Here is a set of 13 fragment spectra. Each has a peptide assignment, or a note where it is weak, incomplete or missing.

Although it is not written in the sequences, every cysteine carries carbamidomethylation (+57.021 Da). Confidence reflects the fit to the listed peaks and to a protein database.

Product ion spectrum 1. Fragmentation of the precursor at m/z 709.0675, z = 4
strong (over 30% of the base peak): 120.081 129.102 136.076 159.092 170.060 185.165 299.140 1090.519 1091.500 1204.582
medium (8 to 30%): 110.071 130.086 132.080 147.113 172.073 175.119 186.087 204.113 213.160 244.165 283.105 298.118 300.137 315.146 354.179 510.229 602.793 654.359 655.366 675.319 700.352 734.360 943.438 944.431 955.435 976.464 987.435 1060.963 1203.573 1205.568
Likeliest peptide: WQQGNVFSCSVM[Oxidation]HEALHNH[Oxidation]YTQK
Probability correct: 20%
Runners-up: WQQGNVFSCSVM[Oxidation]HEALH[Oxidation]NHYTQK (prob. 20%)
Observed mass: 2832.241 Da
Annotated peaks for the leading candidate: imm(H) (110.071), imm(F) (120.081), y1-H2O (129.102), y1-NH3 (130.086), imm(Y) (136.076), y1 (147.113), imm(W) (159.092), b2-NH3 (298.118), b2 (315.146), y7 (943.438), y16-CH4SO^2+ (955.435), y16^2+ (987.435), y17^2+ (1060.963)

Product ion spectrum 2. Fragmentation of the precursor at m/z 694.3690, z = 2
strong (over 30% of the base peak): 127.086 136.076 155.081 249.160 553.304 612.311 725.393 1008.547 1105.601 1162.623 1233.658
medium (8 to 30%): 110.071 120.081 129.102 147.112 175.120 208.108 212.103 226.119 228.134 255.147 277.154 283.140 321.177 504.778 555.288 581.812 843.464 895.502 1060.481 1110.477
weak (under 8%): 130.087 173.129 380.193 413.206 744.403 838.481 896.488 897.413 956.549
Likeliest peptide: GPAGPP[Oxidation]GLLGP[Oxidation]P[Oxidation]GPR
Probability correct: 55%
Runners-up: GPAGPP[Oxidation]GLLGPP[Oxidation]GP[Oxidation]R (prob. 15%)
Observed mass: 1386.723 Da
Annotated peaks for the leading candidate: a2 (127.086), b2 (155.081), y1 (175.120), b3-H2O (208.108), b3 (226.119), y2-NH3 (255.147), b4 (283.140), b5 (380.193), y10^2+ (504.778), y11^2+ (553.304), y5 (555.288), y12^2+ (581.812), y6 (612.311), y7 (725.393), y8 (838.481), y9 (895.502), y10 (1008.547), y11 (1105.601), y12 (1162.623), y13 (1233.658)

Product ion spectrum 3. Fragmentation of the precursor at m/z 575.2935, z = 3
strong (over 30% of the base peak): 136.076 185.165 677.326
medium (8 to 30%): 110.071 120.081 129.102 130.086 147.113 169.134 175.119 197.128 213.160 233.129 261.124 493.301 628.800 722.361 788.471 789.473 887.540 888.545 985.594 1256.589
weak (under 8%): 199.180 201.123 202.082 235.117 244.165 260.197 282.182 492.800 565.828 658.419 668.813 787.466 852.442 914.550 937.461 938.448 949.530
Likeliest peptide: VLSAPP[Oxidation]HFHFGQTNR
Probability correct: 20%
Runners-up: VLSAPPH[Oxidation]FHFGQTNR (prob. 10%); VLSAPPHFH[Oxidation]FGQTNR (prob. 10%)
Observed mass: 1722.859 Da
Annotated peaks for the leading candidate: imm(H) (110.071), imm(F) (120.081), y1 (175.119), a2 (185.165), int LS (201.123), b2 (213.160), b3-H2O (282.182), y10^2+ (628.800), y11-NH3^2+ (668.813), y11^2+ (677.326), y6 (722.361), y10 (1256.589)

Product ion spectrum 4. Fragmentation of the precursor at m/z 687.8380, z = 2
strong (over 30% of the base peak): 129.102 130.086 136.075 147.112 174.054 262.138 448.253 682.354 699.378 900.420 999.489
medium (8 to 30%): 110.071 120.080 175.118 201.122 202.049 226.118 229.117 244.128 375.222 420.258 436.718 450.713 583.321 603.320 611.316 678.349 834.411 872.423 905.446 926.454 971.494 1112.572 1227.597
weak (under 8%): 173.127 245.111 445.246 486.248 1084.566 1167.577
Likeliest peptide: unidentified
Observed mass: 1373.661 Da

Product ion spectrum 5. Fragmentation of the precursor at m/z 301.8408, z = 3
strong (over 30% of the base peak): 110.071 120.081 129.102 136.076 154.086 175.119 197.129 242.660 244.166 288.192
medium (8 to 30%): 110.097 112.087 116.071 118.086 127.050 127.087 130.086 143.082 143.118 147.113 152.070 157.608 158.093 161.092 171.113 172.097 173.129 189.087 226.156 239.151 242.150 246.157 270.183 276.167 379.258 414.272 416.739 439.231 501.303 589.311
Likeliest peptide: AVRP[Oxidation]GYPK
Probability correct: 40%
Observed mass: 902.501 Da
Annotated peaks: imm(R-NH3) (112.087), y1-H2O (129.102), y1-NH3 (130.086), imm(Y) (136.076), a2 (143.118), y1 (147.113), b2 (171.113), y2-H2O (226.156), y2 (244.166), y7^2+ (416.739)

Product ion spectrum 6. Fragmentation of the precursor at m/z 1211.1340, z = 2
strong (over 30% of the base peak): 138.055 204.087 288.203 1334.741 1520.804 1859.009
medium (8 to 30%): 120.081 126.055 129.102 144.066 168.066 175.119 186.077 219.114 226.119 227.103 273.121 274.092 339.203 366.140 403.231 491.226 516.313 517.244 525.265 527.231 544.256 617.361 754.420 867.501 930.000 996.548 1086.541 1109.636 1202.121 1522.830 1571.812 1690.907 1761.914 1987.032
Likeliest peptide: FASQGAPAGLGEPQLELHTLDLR as its M+1 isotope
Probability correct: 99%
Intensity explained: 68%
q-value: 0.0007
Observed mass: 2420.253 Da (M+1 peak)
Annotated peaks: imm(F) (120.081), y1 (175.119), b2 (219.114), int PQ (226.119), int EP (227.103), int SQG (273.121), y2 (288.203), int PQL (339.203), y3 (403.231), b5 (491.226), y4 (516.313), int PAGLGE (525.265), b6-H2O (544.256), y5 (617.361), y6 (754.420), y7 (867.501), y17^2+ (930.000), y8 (996.548), y9 (1109.636), parent-NH3^2+ (1202.121), y11 (1334.741), y13 (1520.804), y15 (1690.907), y17 (1859.009), y19 (1987.032)

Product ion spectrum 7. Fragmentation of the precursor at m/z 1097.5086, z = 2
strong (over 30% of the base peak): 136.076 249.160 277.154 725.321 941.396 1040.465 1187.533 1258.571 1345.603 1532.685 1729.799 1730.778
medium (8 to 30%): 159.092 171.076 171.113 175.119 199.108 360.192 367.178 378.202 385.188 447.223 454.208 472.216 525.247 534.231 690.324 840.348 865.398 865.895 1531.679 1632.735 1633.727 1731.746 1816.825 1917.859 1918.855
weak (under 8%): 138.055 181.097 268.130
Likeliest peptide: IYTSPTWSAFVTDSSW[Dioxidation]SAR
Probability correct: 85%
Precursor mass error: +0.5 ppm
Intensity explained: 81%
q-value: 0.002
Observed mass: 2193.003 Da
Annotated peaks: imm(Y) (136.076), imm(W) (159.092), int PT-CO (171.113), y1 (175.119), int PT-H2O (181.097), int PT (199.108), a2 (249.160), b2 (277.154), b3-H2O (360.192), int PTW-H2O (367.178), b3 (378.202), int PTW (385.188), b4-H2O (447.223), int SPTW (472.216), y4-NH3 (534.231), int PTWSAF (690.324), y6 (725.321), y7 (840.348), y15^2+ (865.398), y15^2+ 13C (865.895), y8 (941.396), y9 (1040.465), y10 (1187.533), y11 (1258.571), y12 (1345.603), y13 (1531.679), y13 13C (1532.685), y14 (1632.735), y14 13C (1633.727), y16 (1816.825), y17 (1917.859), y17 13C (1918.855)

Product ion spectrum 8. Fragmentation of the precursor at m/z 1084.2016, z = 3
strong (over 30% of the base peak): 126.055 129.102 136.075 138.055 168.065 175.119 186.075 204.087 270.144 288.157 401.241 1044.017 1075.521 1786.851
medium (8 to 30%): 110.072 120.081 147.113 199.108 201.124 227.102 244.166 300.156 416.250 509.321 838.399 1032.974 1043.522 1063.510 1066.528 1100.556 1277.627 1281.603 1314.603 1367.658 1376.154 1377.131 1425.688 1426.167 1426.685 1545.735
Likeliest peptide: SSIIVAADESTISW[Trp->Kynurenin]GPSPTFGELGYGDHKPK
Probability correct: 30%
Observed mass: 3249.583 Da
Annotated peaks: imm(H) (110.072), imm(F) (120.081), y1-H2O (129.102), imm(Y) (136.075), y1 (147.113), y2 (244.166), b3-H2O (270.144), b3 (288.157), int GEL (300.156), b4 (401.241), y4 (509.321), y26^2+ (1376.154), y27^2+ (1425.688)

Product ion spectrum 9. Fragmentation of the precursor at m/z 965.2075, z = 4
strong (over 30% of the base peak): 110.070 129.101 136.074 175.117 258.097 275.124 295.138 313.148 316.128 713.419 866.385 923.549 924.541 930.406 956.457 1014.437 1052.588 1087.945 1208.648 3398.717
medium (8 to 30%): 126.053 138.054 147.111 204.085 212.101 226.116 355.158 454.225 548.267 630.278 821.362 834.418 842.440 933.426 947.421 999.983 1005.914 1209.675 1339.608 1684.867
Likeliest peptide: HHPSN[Deamidated]KEEEGLANGSAAEPAM[Oxidation]PNTYGVEPLPQEVLK
Probability correct: 60%
Runners-up: HHPSNKEEEGLAN[Deamidated]GSAAEPAM[Oxidation]PNTYGVEPLPQEVLK (prob. 20%)
Observed mass: 3856.801 Da
Annotated peaks for the leading candidate: imm(H) (110.070), y1-H2O (129.101), imm(Y) (136.074), y1 (147.111), int PN (212.101), int PQ (226.116), b2 (275.124), int PNT-H2O (295.138), int PNT (313.148), int PAM[Oxidation] (316.128), int PQE (355.158), int PQEV (454.225), b11^2+ (630.278), y6 (713.419), b16-H2O^2+ (821.362), y15^2+ (842.440), y8 (923.549), b18^2+ (930.406), b20-NH3^2+ (1005.914), b20^2+ (1014.437), y9 (1052.588), b21^2+ (1087.945)

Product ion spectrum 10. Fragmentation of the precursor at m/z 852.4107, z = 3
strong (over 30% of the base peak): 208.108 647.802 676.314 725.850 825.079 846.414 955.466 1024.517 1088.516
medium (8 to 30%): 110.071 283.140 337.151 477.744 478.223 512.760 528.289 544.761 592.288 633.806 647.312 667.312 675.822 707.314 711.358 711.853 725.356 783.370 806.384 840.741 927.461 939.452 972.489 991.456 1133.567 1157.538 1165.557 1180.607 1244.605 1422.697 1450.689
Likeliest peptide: QPQFISRDW[Oxidation]HGVPGQVDAAM[Oxidation]AGR
Probability correct: 35%
Observed mass: 2554.210 Da
Annotated peaks: imm(H) (110.071), b2-H2O (208.108), int PGQ (283.140), b3-NH3 (337.151), b8-H2O^2+ (477.744), y11-CH4SO^2+ (512.760), y6-CH4SO (528.289), y11^2+ (544.761), y6 (592.288), b10-H2O^2+ (647.312), b10-NH3^2+ (647.802), b11-H2O^2+ (675.822), b11-NH3^2+ (676.314), y7 (707.314), b12-H2O^2+ (725.356), b12-NH3^2+ (725.850), y15-H2O^2+ (783.370), y8 (806.384), parent-H2O^3+ (846.414), y10-CH4SO (927.461), b8-NH3 (955.466), b8 (972.489), y10 (991.456), y11-CH4SO (1024.517), y11 (1088.516), y21-CH4SO^2+ (1133.567), b9-NH3 (1157.538), y21^2+ (1165.557), y13-CH4SO (1180.607), y13 (1244.605), b12-NH3 (1450.689)

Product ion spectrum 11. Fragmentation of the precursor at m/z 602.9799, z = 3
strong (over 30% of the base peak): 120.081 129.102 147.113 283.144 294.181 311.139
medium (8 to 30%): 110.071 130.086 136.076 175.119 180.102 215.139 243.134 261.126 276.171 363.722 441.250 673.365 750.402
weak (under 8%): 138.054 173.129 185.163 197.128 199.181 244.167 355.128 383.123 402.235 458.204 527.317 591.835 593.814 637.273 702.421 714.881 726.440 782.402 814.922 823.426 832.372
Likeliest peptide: LEAM[Oxidation]YEVIDQGPIRR as its M+1 isotope
Probability correct: 90%
Intensity explained: 23%
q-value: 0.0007
Observed mass: 1805.918 Da (M+1 peak)
Annotated peaks: imm(Y) (136.076), y1 (175.119), a2 (215.139), b2 (243.134), y6^2+ (363.722), y9^2+ (527.317), y10^2+ (591.835), y11^2+ (673.365), y6 (726.440), y13-CH4SO^2+ (750.402), y13^2+ (782.402)

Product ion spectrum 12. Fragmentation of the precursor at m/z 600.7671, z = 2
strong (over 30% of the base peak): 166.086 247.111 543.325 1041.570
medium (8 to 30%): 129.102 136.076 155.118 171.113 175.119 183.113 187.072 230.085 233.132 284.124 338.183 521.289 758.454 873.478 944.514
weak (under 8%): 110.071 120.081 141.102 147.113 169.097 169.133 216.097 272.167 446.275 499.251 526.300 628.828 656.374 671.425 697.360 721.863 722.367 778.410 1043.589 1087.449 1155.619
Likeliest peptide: LGANNYDDYR
Probability correct: 75%
Observed mass: 1199.520 Da
Annotated peaks: imm(Y) (136.076), b2 (171.113), y1 (175.119), y2 (338.183), y9 (1087.449)

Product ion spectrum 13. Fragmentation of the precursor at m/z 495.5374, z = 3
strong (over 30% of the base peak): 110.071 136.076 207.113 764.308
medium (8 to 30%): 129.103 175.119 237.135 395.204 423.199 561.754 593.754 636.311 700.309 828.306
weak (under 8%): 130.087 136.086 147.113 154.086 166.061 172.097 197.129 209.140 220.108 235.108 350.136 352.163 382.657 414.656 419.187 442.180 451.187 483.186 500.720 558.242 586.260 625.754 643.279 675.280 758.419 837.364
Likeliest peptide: AYADVHPM[Oxidation]M[Dioxidation]MDR
Probability correct: 15%
Runners-up: AYADVHPM[Oxidation]MM[Dioxidation]DR (prob. 10%); AYADVHPMM[Dioxidation]M[Oxidation]DR (prob. 10%)
Observed mass: 1483.590 Da
Annotated peaks for the leading candidate: imm(H) (110.071), imm(Y) (136.076), y1 (175.119), a2 (207.113), int VH-CO (209.140), b2 (235.108), int VH (237.135), int YAD (350.136), int DVH (352.163), y6-CH4SO^2+ (382.657), y6^2+ (414.656), int ADVH (423.199), y7-CH4SO^2+ (451.187), y7^2+ (483.186), y10-CH4SO^2+ (593.754), y10^2+ (625.754), y6-CH4SO (764.308), y6 (828.306)

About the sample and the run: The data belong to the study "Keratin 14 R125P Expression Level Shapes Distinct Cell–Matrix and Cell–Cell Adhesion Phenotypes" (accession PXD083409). Taxonomy: Homo sapiens. The sample: material: integrin adhesion complexes from keratinocytes; time: 72 h culture; extract: DTBP-crosslinked integrin adhesion complex isolation, in-gel trypsin digestion. Proteolytic enzyme: trypsin. These spectra were measured on Q Exactive HF.